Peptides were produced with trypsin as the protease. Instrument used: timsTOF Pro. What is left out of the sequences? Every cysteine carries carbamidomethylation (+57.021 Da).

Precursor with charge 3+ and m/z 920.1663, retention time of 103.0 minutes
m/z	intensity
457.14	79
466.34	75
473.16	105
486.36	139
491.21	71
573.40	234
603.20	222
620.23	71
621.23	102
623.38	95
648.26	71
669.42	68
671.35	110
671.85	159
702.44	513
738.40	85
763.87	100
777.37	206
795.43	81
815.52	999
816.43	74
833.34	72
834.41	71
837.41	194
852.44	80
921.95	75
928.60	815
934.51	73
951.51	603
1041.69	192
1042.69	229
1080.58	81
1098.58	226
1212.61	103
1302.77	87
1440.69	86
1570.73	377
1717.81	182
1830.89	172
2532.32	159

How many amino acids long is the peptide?
25 residues in total.

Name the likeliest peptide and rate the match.
1. IIGPLEDGGVFNQDDFLLLESIILK (confidence 99%)

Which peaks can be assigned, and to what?
NQDD internal = 473.16, y4 = 486.36, y5 = 573.40, b6 = 623.38, y6 = 702.44, b7 = 738.40, b8 = 795.43, y7 = 815.52, b9 = 852.44, y8 = 928.60, b10 = 951.51, y9 = 1041.69, y9 iso1 = 1042.69, b11-H2O = 1080.58, b11 = 1098.58, b15 = 1570.73, b16 = 1717.81, b17 = 1830.89, y23 = 2532.32

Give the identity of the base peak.
mz=815.52; ion=y7; description=the last 7 residues (LESIILK), charge 1+

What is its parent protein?
UDP-glucose ceramide glucosyltransferase-like 1 (LOC106575376, A0A1S3MVV2, Salmo salar), residues 891 to 915 (not unique: other genes encoding it, 1).

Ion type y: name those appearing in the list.
y4, y5, y6, y7, y8, y9 and y23.